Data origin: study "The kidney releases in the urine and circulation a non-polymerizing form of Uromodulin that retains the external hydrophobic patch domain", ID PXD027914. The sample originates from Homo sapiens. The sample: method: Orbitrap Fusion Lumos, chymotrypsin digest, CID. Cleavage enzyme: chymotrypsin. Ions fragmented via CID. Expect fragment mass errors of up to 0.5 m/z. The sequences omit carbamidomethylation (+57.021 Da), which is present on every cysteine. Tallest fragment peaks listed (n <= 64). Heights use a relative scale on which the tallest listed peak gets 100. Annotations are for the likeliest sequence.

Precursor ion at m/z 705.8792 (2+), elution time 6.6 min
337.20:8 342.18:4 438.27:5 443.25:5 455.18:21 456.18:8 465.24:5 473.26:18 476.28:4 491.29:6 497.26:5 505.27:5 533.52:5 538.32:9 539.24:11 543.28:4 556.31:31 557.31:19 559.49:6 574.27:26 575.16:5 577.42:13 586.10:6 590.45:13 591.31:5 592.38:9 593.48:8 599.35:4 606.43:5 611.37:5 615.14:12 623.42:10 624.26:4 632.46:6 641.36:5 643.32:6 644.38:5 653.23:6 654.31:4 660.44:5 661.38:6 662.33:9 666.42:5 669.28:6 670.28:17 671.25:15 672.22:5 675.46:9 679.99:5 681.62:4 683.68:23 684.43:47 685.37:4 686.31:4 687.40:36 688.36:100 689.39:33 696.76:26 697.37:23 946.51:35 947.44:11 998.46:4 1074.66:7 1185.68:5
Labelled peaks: b3 (337.20), b4 (465.24), y5-H2O (606.43), b11++ (623.42), b6-H2O (641.36), y11++ (670.28), prec-H2O++ (696.76), y8 (946.51), y8 isotope (947.44), y9 (1074.66), y10-NH3 (1185.68)
First choice: AHQKPPKEKSNF
Confidence: 90%
Modifications: none; Chemical formula: C63H99N19O18; Precursor error: +1.6 ppm; Share of listed intensity explained: 17%; Backbone bonds with an ion: 4 of 11; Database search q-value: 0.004; Protein: ATP-dependent 6-phosphofructokinase, liver type (PFKL, P17858); Organism: Homo sapiens; Neutral mass: 1409.744 Da; Order taken from the database: H2-Q3, P5-N11